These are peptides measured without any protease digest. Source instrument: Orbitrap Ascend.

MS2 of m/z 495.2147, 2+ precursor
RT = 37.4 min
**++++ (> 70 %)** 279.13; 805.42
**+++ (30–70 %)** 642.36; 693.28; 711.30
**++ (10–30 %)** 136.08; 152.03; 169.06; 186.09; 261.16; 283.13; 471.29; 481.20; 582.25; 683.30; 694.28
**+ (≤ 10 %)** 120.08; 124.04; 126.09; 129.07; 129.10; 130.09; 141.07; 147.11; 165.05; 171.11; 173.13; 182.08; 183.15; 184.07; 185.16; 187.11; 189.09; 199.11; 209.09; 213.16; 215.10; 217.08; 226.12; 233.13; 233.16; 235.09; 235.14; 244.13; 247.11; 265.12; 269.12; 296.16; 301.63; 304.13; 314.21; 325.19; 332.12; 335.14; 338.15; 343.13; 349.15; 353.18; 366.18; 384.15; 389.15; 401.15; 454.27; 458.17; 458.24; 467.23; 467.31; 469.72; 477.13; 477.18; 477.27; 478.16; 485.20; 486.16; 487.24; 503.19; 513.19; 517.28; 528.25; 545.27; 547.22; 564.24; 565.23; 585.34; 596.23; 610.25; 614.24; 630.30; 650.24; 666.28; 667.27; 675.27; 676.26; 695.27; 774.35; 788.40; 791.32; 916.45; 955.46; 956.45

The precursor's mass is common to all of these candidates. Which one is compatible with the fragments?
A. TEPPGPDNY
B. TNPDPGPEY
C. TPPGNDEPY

TPPGNDEPY, choice C. Series b and y, matched ions: 2 for A, 2 for B and 9 for C.

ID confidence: 0.99
Ion assignments:
  136.08 Y immonium
  171.11 a2+
  182.08 y1+
  199.11 b2+
  269.12 PGN internal
  279.13 y2+
  296.16 b3+
  325.19 a4+
  353.18 b4+
  366.18 PPGN internal
  384.15 PGND internal
  467.23 b5+
  481.20 PPGND internal
  513.19 PGNDE internal
  564.24 b6-H2O+
  565.23 b6-NH3+
  582.25 b6+
  610.25 PPGNDE internal
  676.26 y6-H2O+
  683.30 a7+
  693.28 b7-H2O+
  711.30 b7+
  791.32 y7+
Probable co-eluting peptide: GQYGNPLNK, 2+, precursor 495.75. Ions: y1+ 147.11, b2+ 186.09, y2+ 261.16, b3+ 349.15, y4+ 471.29, y5+ 585.34, y6+ 642.36, y7+ 805.42